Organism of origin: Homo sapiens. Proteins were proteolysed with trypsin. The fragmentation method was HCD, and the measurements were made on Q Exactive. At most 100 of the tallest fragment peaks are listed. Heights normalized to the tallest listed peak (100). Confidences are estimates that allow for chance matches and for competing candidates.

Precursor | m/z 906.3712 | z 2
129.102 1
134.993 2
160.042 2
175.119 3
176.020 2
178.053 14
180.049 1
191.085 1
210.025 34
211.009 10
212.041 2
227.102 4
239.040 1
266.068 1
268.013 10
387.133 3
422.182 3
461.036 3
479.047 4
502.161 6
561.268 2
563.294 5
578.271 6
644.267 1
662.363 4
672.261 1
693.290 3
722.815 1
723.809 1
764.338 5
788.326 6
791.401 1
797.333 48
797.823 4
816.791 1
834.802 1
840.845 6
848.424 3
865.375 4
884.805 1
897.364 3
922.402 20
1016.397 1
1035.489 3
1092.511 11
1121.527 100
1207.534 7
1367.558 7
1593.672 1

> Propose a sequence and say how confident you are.
MSPEC[Carbamidomethyl]DGLGTADGVC[Carbamidomethyl]SR (confidence 0.99)

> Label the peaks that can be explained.
y1 175.119; y3 422.182; y5 578.271; y6 693.290; y7 764.338; y8 865.375; y9 922.402; y10 1035.489; y11 1092.511; y12 1207.534; y13 1367.558; y15 1593.672; y15(2+) 797.333; y16(2+) 840.845; y15-H2O(2+) 788.326; a2 191.085; p-H2O(2+) 897.364; int PEC[Carbamidomethyl] 387.133; int PEC[Carbamidomethyl]D 502.161; int PEC[Carbamidomethyl]DGL 672.261

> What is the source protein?
Zinc finger protein 264 (ZNF264, O43296), residues 154 to 170.

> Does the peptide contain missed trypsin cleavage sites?
None were missed.

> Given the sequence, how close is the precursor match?
Error -0.3 ppm vs. calculated m/z 906.3715.

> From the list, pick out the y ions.
y1, y3, y5, y6, y7, y8, y9, y10, y11, y12, y13, y15 and y16.